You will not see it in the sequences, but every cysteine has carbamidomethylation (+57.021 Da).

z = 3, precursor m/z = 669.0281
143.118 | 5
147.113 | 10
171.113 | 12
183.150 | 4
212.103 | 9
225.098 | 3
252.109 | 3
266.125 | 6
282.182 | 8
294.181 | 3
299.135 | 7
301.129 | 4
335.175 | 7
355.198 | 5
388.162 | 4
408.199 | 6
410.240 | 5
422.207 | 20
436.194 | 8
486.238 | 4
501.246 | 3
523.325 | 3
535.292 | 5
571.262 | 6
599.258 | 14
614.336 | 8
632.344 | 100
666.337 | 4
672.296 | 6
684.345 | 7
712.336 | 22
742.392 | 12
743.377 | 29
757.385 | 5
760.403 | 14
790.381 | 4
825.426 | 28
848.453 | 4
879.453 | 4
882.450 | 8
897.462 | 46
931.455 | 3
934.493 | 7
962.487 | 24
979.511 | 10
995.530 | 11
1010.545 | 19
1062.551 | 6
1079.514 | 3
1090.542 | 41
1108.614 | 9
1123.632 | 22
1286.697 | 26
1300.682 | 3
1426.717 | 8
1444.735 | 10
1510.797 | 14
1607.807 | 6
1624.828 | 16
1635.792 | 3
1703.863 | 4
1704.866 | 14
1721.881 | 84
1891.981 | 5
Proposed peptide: LGLPNSHYLIHQPLSGMK
How sure: near certain
Runners-up: none
Modifications: none; Theoretical neutral mass: 2004.0615 Da; Precursor error: +0.5 ppm; Share of listed intensity explained: 71%; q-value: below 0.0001; Protein: ATP-dependent Clp protease proteolytic subunit (clpP, A0A0B7GZ26); Position in protein: 111-128; Precursor neutral mass: 2004.062 Da; Order not shown by the fragments: S6-H7, G16-M17
Labelled peaks:
632.344: y6
1721.881: y15
897.462: y8
743.377: y7-NH3
1286.697: y11
1123.632: y10
422.207: y4
1010.545: y9
1624.828: y14
599.258: int PNSHY
1510.797: y13
1704.866: y15-NH3
760.403: y7
742.392: y7-H2O
171.113: b2
995.530: b9
147.113: y1
1108.614: b10
212.103: int PN
436.194: int PNSH
882.450: b8
614.336: y6-H2O
335.175: y3
299.135: int PNS
266.125: int HQ
1607.807: y14-NH3
535.292: y5
1891.981: y17
143.118: a2
355.198: int PLSG
486.238: int PLSGM
388.162: int SHY
301.129: int HY
1703.863: y15-H2O
879.453: y8-H2O
225.098: int SH
501.246: int SHYL

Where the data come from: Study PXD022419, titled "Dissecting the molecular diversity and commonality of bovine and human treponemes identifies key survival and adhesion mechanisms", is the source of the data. Sample conditions: organism: Treponema phagedenis; material: cell pellet. The protein sample was treated with trypsin for digestion. Acquisition instrument: Q Exactive.